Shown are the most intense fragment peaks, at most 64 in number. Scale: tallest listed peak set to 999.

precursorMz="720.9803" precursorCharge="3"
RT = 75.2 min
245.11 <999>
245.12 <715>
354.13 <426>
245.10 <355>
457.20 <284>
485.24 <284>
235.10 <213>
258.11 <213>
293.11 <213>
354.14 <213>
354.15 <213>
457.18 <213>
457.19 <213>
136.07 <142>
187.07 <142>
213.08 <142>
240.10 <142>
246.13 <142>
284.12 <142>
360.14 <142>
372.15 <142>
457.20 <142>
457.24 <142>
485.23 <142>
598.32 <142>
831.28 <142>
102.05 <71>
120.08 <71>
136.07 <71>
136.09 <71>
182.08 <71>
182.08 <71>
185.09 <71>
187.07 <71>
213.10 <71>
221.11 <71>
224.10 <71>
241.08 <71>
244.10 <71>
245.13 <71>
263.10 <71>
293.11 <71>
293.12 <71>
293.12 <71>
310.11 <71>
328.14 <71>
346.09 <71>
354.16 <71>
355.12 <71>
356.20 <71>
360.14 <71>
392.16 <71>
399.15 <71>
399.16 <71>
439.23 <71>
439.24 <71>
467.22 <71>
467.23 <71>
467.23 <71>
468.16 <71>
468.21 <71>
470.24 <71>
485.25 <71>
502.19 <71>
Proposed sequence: EQNLIPADDSDDDYIPDPE, 0.90
Intensity explained: 34% | Protein match: Uncharacterized protein (CHLRE_05g233050v5, A8JG73) | Protein positions: 156-174 | Observed mass: 2159.919 Da | Cleavage: one end was not made by the enzyme
Assigned peaks: 245.11 = y2+, 457.20 = y4+, 258.11 = b2+, 354.14 = b3-H2O+, 136.07 = imm Y, 240.10 = b2-H2O+, 284.12 = int. PAD, 360.14 = y3+, 372.15 = b3+, 485.23 = b4+, 598.32 = b5+, 346.09 = int. DDD, 355.12 = b3-NH3+, 356.20 = int. QNL, 399.15 = int. PADD, 467.23 = b4-H2O+, 468.21 = b4-NH3+

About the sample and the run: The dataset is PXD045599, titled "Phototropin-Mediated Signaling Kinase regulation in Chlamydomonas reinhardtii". This sample is of Chlamydomonas reinhardtii origin. Proteolysis was carried out with trypsin. Instrument for these spectra: TripleTOF 5600.